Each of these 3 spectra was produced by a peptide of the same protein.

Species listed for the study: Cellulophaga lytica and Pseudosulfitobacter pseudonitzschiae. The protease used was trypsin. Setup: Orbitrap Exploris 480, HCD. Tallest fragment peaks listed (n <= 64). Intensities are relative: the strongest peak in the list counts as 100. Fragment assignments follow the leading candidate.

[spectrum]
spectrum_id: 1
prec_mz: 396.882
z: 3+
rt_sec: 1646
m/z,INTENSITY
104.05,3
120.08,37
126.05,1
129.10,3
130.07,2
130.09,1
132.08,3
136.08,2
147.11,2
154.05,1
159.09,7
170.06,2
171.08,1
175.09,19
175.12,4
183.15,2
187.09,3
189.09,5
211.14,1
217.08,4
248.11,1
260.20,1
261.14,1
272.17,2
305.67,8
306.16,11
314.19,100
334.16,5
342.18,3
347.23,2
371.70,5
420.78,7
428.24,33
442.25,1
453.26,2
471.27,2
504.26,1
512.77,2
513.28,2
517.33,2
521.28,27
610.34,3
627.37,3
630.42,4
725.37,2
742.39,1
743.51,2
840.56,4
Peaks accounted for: 175.12 [y1 +R], 627.37 [y5], 314.19 [y5++], 742.39 [y6 +D], 371.70 [y6++], 428.24 [y7++ +L], 521.28 [y8++ +W], 334.16 [b2 +FW], 442.25 [y3-NH3], 513.28 [y4-NH3], 610.34 [y5-NH3], 305.67 [y5-NH3++], 725.37 [y6-NH3], 512.77 [y8-NH3++], 306.16 [a2], 453.26 [internal PAQR], 120.08 [imm. F], 159.09 [imm. W]
Peptide matches:
1) FWLDPAQRR	0.99

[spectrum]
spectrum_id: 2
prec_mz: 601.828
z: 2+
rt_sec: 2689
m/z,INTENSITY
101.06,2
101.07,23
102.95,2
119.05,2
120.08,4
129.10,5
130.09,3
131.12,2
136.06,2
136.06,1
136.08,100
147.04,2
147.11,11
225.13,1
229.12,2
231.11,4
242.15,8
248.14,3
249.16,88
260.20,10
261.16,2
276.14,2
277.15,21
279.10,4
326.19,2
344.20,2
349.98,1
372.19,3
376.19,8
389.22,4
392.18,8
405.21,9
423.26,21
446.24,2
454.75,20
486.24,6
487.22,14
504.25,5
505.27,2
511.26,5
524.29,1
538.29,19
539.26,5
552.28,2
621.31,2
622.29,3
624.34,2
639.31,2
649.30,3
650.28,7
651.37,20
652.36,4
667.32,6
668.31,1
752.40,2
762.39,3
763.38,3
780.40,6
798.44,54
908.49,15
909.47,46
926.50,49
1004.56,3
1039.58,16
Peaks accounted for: 147.11 [y1 +K], 260.20 [y2 +L], 423.26 [y3 +Y], 538.29 [y4 +D], 651.37 [y5 +L], 326.19 [y5++], 798.44 [y6 +F], 926.50 [y7 +Q], 1039.58 [y8 +L], 277.15 [b2 +YL], 405.21 [b3 +Q], 552.28 [b4 +F], 780.40 [b6 +LD], 129.10 [y1-H2O], 130.09 [y1-NH3], 908.49 [y7-H2O], 909.47 [y7-NH3], 454.75 [y7-H2O++], 762.39 [b6-H2O], 249.16 [a2], 524.29 [a4], 752.40 [a6], 229.12 [internal LD], 242.15 [internal LQ], 248.14 [internal QF-CO], 261.16 [internal FL], 276.14 [internal QF], 279.10 [internal DY], 376.19 [internal FLD], 389.22 [internal LQF], 392.18 [internal LDY], 504.25 [internal QFLD], 505.27 [internal LDYL], 101.07 [imm. Q], 120.08 [imm. F], 136.08 [imm. Y]
Peptide matches:
1) YLQFLDYLK	0.99

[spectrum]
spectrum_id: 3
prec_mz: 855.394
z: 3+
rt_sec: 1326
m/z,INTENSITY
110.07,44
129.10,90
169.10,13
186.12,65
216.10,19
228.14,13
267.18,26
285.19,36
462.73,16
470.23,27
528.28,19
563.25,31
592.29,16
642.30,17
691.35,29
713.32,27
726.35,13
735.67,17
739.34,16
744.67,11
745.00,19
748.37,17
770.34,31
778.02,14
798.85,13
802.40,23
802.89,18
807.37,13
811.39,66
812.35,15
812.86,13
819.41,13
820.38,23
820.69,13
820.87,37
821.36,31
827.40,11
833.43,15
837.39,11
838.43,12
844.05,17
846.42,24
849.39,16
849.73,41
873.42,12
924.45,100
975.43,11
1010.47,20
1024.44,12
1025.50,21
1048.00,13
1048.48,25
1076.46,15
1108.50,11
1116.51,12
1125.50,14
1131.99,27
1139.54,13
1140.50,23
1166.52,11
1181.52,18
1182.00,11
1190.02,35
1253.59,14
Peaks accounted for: 470.23 [y4], 726.35 [y6 +QQ], 827.40 [y7 +T], 924.45 [y8 +P], 462.73 [y8++], 1025.50 [y9 +T], 1139.54 [y10 +N], 1253.59 [y11 +N], 1076.46 [y18++], 1140.50 [y19++ +Q], 1190.02 [y20++ +V], 186.12 [b2 +GK], 285.19 [b3 +V], 528.28 [b5 +QD], 873.42 [b8 +DVM], 1010.47 [b9 +H], 1125.50 [b10 +D], 563.25 [b10++], 713.32 [b12++ +WN], 770.34 [b13++ +N], 820.87 [b14++ +T], 1116.51 [b19++], 216.10 [y2-H2O], 1131.99 [y19-NH3++], 1181.52 [y20-NH3++], 169.10 [b2-NH3], 267.18 [b3-H2O], 812.35 [b14-NH3++], 975.43 [b17-NH3++], 849.39 [p-H2O+++], 849.73 [p-NH3+++], 228.14 [internal VQ], 592.29 [internal PTQQH], 691.35 [internal PTQQHV], 110.07 [imm. H]
Peptide matches:
1) GKVQDDVMHDWNNTPTQQHVQS	0.99

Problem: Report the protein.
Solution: Gliding motility-associated lipoprotein GldJ (Celly_2068, F0REB5, Cellulophaga lytica).

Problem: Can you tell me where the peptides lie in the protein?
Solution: GKVQDDVMHDWNNTPTQQHVQS (72-93), YLQFLDYLK (106-114), FWLDPAQRR (510-518).

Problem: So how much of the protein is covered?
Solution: 40 of 555 residues, which is 7%.